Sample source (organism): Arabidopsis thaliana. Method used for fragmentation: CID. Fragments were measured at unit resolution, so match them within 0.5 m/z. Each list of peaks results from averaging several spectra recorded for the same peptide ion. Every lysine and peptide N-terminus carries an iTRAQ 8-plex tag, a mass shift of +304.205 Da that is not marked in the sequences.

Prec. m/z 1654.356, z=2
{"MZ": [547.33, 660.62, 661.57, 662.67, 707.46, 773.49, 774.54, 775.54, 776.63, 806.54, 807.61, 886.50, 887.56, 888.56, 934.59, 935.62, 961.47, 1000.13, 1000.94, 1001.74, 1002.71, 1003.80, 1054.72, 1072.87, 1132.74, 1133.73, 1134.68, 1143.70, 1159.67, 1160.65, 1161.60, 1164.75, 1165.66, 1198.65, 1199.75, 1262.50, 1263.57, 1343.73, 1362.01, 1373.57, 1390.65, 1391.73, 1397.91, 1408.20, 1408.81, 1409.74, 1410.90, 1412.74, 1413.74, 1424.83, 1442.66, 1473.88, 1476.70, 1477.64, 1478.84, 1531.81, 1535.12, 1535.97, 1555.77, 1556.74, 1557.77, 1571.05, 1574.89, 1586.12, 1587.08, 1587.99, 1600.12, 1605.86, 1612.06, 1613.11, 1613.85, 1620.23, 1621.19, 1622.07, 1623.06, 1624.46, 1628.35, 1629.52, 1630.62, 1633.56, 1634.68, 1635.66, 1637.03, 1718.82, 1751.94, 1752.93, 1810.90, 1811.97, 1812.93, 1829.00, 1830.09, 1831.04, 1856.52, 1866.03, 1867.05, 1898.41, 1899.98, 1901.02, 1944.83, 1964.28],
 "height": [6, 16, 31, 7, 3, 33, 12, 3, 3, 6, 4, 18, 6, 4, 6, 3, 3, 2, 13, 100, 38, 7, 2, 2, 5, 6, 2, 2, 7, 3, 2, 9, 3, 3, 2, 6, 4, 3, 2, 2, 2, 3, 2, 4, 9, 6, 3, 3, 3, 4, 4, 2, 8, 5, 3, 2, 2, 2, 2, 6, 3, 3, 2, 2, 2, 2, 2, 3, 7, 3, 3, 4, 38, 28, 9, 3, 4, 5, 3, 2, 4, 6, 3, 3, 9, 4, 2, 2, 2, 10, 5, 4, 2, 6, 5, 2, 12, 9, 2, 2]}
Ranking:
1. IELLIDPGTWNPMDEDMVSADPIK - 0.99
Modifications: only the fixed ones; Molecular formula: C133[13C]14H235N33[15N]2O46S2; Explained intensity: 51%; Backbone bonds with an ion: 10 of 23; Protein's organism: Arabidopsis thaliana; Order taken from the database: I1-L3, P7-W10, P12-D14, E15-D16, M17-V18, S19-D21, P22-K24
Ions assigned:
b6: 1001.74
b6 iso1: 1002.71
b4: 773.49
y3: 661.57
b5: 886.50
b3: 660.62
b4 iso1: 774.54
b14: 1899.98
y13: 1751.94
y8: 1164.75
b14 iso1: 1901.02
y10: 1408.81
y3 iso1: 662.67
y10 iso1: 1409.74
y6: 934.59
b5 iso1: 887.56
y14: 1866.03
y14 iso1: 1867.05
y13 iso1: 1752.93
b10-H2O: 1424.83
y6 iso1: 935.62
y10-NH3: 1391.73
y8 iso1: 1165.66